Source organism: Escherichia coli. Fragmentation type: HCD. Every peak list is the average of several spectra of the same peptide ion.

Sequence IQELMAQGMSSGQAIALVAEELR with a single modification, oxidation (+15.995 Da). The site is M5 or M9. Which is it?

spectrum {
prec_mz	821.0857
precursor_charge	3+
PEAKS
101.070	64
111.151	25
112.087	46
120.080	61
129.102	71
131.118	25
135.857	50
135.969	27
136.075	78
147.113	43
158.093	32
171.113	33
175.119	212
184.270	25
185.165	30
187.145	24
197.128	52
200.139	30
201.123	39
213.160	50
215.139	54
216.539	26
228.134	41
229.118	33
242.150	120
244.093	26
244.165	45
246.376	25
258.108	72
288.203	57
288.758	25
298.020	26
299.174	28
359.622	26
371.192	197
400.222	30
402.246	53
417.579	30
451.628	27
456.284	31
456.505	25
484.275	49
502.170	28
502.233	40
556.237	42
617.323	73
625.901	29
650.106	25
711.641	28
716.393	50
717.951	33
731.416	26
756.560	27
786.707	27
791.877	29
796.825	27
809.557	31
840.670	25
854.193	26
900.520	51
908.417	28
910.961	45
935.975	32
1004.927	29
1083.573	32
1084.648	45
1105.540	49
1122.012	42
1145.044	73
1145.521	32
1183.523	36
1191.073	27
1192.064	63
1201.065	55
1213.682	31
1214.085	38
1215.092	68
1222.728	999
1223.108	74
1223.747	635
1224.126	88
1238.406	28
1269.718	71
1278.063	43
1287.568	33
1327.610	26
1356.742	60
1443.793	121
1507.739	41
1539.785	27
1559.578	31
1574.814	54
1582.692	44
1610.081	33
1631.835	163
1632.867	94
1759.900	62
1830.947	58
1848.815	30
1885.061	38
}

Modification at M5 explains y16 at 1631.835, y17 at 1759.900 and y18 at 1830.947; modification at M9 does not. The residue carrying it is M5: IQELM[+15.9949]AQGMSSGQAIALVAEELR.

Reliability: 0.98
Peak labels:
101.070,imm Q
112.087,imm R-NH3
158.093,y1-NH3
175.119,y1
242.150,b2
288.203,y2
371.192,b3
400.222,y3-NH3
456.284,a4
484.275,b4
617.323,y5
716.393,y6
900.520,y8
1084.648,y10
1269.718,y12
1356.742,y13
1443.793,y14
1574.814,y15
1631.835,y16
1759.900,y17
1830.947,y18